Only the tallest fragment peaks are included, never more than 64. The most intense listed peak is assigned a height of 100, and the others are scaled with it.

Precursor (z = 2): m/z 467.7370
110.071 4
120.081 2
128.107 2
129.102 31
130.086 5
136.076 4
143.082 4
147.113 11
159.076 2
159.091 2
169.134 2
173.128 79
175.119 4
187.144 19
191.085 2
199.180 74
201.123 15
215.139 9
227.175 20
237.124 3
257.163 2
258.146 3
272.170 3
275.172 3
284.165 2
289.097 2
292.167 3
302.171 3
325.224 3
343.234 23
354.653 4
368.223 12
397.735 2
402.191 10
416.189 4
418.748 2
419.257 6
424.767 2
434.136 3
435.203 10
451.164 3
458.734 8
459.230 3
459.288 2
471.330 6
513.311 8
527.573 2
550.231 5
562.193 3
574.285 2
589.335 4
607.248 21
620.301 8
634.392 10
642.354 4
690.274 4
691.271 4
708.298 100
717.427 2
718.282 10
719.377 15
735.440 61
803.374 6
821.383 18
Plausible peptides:
#1 LLTGDC(+57.02)QK (99%)
Modified residues: carbamidomethylation on C6 | Theoretical neutral mass: 933.4590 Da | Precursor mass error: +0.5 ppm | Intensity explained: 52% | Backbone bonds with an ion: 7 of 7 | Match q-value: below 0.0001 | From protein: Glutamate-rich WD repeat-containing protein 1 (GRWD1, Q9BQ67) | Species: Homo sapiens
Annotation:
110.071 4 ?
120.081 2 ?
128.107 2 ?
129.102 31 y1-H2O
130.086 5 y1-NH3
136.076 4 ?
143.082 4 ?
147.113 11 y1
159.076 2 internal TG
159.091 2 ?
169.134 2 ?
173.128 79 ?
175.119 4 ?
187.144 19 internal LT-CO
191.085 2 ?
199.180 74 a2
201.123 15 ?
215.139 9 internal LT
227.175 20 b2
237.124 3 ?
257.163 2 y2-H2O
258.146 3 y2-NH3
272.170 3 ?
275.172 3 y2
284.165 2 ?
289.097 2 internal C(+57.02)Q
292.167 3 ?
302.171 3 ?
325.224 3 ?
343.234 23 ?
354.653 4 y6^2
368.223 12 ?
397.735 2 ?
402.191 10 y7-H2O^2
416.189 4 ?
418.748 2 ?
419.257 6 ?
424.767 2 ?
434.136 3 internal TGDC(+57.02)
435.203 10 y3
451.164 3 ?
458.734 8 parent-H2O^2
459.230 3 ?
459.288 2 ?
471.330 6 ?
513.311 8 ?
527.573 2 ?
550.231 5 y4
562.193 3 ?
574.285 2 ?
589.335 4 ?
607.248 21 y5
620.301 8 ?
634.392 10 ?
642.354 4 ?
690.274 4 ?
691.271 4 y6-NH3
708.298 100 y6
717.427 2 ?
718.282 10 ?
719.377 15 ?
735.440 61 ?
803.374 6 y7-H2O
821.383 18 y7

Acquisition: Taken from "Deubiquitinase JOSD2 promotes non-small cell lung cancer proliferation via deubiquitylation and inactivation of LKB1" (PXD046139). The sample is from Homo sapiens. The study asks how the deubiquitinase JOSD2 promotes non-small cell lung cancer growth, and it identifies LKB1 as a substrate whose kinase activity JOSD2 suppresses. Sample details: material: cell lysate affinity pull-down. Enzyme used for proteolysis: trypsin. Instrument and fragmentation method: Q Exactive Plus, HCD.